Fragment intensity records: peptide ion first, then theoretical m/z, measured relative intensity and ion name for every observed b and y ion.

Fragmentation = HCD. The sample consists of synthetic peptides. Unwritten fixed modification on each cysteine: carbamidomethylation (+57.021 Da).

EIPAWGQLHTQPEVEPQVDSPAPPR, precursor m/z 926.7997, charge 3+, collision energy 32
175.119	1	y1
243.134	10	b2
272.172	1	y2
340.187	1	b3
369.224	17	y3
532.280	35	y10++
537.314	19	y5
597.303	2	b5
624.346	56	y6
739.373	29	y7
759.383	6	y14++
838.442	23	y8
942.466	4	y17++
966.500	8	y9
1020.513	20	b18++
1063.553	100	y10
1091.548	6	y20++
1184.588	7	y21++
1192.596	17	y11
1220.106	2	y22++
1261.632	2	b11
1268.633	11	y23++
1291.664	9	y12
1517.759	25	y14

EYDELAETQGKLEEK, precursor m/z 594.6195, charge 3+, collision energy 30
147.113	9	y1
276.155	18	y2
293.113	4	b2
352.203	2	y6++
405.198	4	y3
408.140	4	b3
416.232	3	y7++
466.756	28	y8++
518.282	9	y4
531.277	28	y9++
566.796	100	y10++
623.338	61	y11++
646.377	3	y5
687.859	20	y12++
703.398	25	y6
745.373	45	y13++
826.904	4	y14++
831.457	10	y7
932.505	23	y8
1061.547	14	y9
1132.584	13	y10
1245.668	2	y11

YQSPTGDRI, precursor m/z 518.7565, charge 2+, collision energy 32
288.203	8	y2
292.129	35	b2
329.680	11	y6++
373.196	2	y7++
379.161	9	b3
460.251	6	y4
561.299	8	y5
658.352	55	y6
745.384	100	y7
873.442	4	y8

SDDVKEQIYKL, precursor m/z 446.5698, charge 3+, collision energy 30
132.102	35	y1
203.066	100	b2
260.197	90	y2
318.093	33	b3
417.162	4	b4
423.260	53	y3
461.274	58	y7++
510.808	65	y8++
536.344	16	y4
568.322	83	y9++
625.835	48	y10++
664.403	12	y5
674.299	7	b6
793.445	38	y6
802.358	11	b7
915.442	4	b8
921.540	29	y7

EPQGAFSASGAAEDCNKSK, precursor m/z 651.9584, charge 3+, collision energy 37
147.113	21	y1
234.145	35	y2
318.660	6	y5++
362.240	21	y3
376.174	10	y6++
440.695	6	y7++
476.214	31	y8++
476.283	25	y4
511.732	17	y9++
540.243	23	y10++
583.759	40	y11++
619.278	27	y12++
636.313	71	y5
662.794	21	y13++
736.328	10	y14++
751.340	69	y6
800.357	6	y16++
864.386	4	y17++
880.383	69	y7
932.411	6	b10
951.420	100	y8
1022.457	33	y9
1079.479	52	y10
1166.511	65	y11
1237.548	23	y12
1324.580	19	y13
1471.648	6	y14

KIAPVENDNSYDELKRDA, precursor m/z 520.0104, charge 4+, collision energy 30
205.082	1	y2
205.642	1	b4++
242.186	6	b2
255.176	1	b5++
301.685	6	y5++
313.223	81	b3
319.697	3	b6++
361.183	23	y3
366.206	4	y6++
410.276	100	b4
423.719	19	y7++
434.232	2	b8++
480.551	3	y12+++
489.278	14	y4
505.251	31	y8++
509.345	98	b5
548.767	64	y9++
588.939	13	y15+++
602.362	11	y5
605.789	67	y10++
612.618	1	y16+++
638.387	28	b6
663.302	53	y11++
720.323	81	y12++
731.405	13	y6
752.430	3	b7
784.845	24	y13++
834.379	2	y14++
846.432	15	y7
867.457	3	b8
1009.495	7	y8
1096.527	5	y9

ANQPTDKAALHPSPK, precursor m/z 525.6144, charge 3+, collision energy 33
147.113	5	y1
186.087	30	b2
244.166	44	y2
283.158	8	y5++
314.146	18	b3
331.198	8	y3
375.219	2	y7++
410.737	4	y8++
428.250	50	y4
474.785	9	y9++
532.298	7	y10++
565.309	18	y5
582.822	16	y11++
631.349	100	y12++
666.339	1	b13++
678.393	11	y6
695.378	5	y13++
749.430	18	y7
752.399	4	y14++
820.468	25	y8
826.405	2	b8
897.442	4	b9
948.562	5	y9
1010.527	4	b10
1063.589	7	y10
1164.637	4	y11

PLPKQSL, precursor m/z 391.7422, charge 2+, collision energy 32
132.102	37	y1
211.144	32	b2
219.134	10	y2
286.674	5	y5++
347.193	28	y3
475.287	25	y4
572.340	100	y5
685.424	11	y6